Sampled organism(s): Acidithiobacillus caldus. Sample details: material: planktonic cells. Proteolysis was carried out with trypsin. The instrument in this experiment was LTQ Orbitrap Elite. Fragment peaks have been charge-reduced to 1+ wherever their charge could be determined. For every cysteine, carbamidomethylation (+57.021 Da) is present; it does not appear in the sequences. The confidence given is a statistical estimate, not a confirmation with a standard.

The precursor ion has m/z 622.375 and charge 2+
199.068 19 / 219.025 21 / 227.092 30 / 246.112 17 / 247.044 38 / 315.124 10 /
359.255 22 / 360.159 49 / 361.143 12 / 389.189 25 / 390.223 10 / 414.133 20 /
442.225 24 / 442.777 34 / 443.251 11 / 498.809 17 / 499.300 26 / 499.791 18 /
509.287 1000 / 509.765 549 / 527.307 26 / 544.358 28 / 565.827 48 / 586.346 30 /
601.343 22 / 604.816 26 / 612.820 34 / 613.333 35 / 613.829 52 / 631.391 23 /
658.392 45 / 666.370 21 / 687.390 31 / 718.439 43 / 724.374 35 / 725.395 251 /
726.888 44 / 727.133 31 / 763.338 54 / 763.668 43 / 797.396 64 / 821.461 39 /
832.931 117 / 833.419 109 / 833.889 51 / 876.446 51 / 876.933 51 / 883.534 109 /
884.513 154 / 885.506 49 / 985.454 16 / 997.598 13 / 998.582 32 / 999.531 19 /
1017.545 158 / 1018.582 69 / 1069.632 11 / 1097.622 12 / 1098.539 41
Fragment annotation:
| m/z | ion |
|---|---|
| 601.343 | y5+ |
| 658.392 | y6+ |
| 821.461 | y7+ |
| 1017.545 | y9+ |
| 509.287 | y9++ |
| 565.827 | y10++ |
| 586.346 | b5+ |
| 885.506 | b8+ |
| 998.582 | b9+ |
| 1069.632 | b10+ |
| 999.531 | y9-H2O+ |
Suggested sequence: LLPVYGEILAR (high)
Calculated mass: 1242.7336 Da
Matched intensity: 36%
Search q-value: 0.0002
Source protein: 5-methyltetrahydropteroyltriglutamate--homocysteine methyltransferase (metE, A0A1E7YXM6)
Position in protein: 209-219
Residues whose order the peaks leave open: P3-V4, E7-I8